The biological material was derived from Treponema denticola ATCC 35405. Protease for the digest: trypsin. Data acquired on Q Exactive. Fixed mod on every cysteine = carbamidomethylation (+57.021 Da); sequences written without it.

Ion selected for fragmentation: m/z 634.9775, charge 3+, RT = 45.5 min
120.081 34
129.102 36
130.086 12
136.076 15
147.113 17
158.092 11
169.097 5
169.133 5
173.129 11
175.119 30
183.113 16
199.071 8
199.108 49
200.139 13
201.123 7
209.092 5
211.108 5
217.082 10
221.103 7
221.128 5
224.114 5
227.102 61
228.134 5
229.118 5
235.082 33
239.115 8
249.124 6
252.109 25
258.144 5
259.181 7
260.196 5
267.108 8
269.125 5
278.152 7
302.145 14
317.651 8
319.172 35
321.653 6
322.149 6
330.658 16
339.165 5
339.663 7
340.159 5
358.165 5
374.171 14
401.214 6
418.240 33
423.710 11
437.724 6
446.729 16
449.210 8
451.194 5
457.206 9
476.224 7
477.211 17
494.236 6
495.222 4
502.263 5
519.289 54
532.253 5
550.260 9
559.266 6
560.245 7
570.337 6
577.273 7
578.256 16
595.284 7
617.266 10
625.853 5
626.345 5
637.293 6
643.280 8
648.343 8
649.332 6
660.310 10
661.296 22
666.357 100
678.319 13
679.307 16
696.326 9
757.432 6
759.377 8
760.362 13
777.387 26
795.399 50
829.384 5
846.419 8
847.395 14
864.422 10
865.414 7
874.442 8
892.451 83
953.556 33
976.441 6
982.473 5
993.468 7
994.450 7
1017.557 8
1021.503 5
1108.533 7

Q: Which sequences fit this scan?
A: QVEHTTVSEPEFTVGSR (0.99)

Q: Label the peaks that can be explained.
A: 666.357 (y6); 892.451 (y8); 227.102 (internal EP); 519.289 (y5); 795.399 (b7); 199.108 (internal EP-CO); 319.172 (y3); 120.081 (immonium F); 418.240 (y4); 175.119 (y1); 777.387 (b7-H2O); 477.211 (b4-NH3); 578.256 (b5-NH3); 679.307 (b6-NH3); 183.113 (internal TV-H2O); 446.729 (y8²⁺); 302.145 (y3-NH3); 374.171 (internal PEF); 678.319 (b6-H2O); 200.139 (a2); 158.092 (y1-NH3); 173.129 (internal TV-CO); 864.422 (b8-H2O); 217.082 (internal SE); 696.326 (b6); 267.108 (internal EH); 648.343 (y6-H2O); 239.115 (internal HT); 199.071 (internal SE-H2O); 874.442 (y8-H2O); 994.450 (b9-NH3); 476.224 (b4-H2O); 993.468 (b9-H2O); 577.273 (b5-H2O); 339.663 (b6-H2O²⁺); 201.123 (internal TV); 595.284 (b5); 1108.533 (b10); 221.103 (internal HT-H2O); 649.332 (y6-NH3); 494.236 (b4); 401.214 (y4-NH3); 249.124 (internal FT); 437.724 (y8-H2O²⁺); 559.266 (y15³⁺); 339.165 (b3-H2O); 209.092 (internal EP-H2O); 211.108 (b2-NH3); 1021.503 (y9); 340.159 (b6-NH3²⁺); 229.118 (internal VE); 228.134 (b2); 258.144 (internal TVG); 221.128 (internal FT-CO); 502.263 (y5-NH3)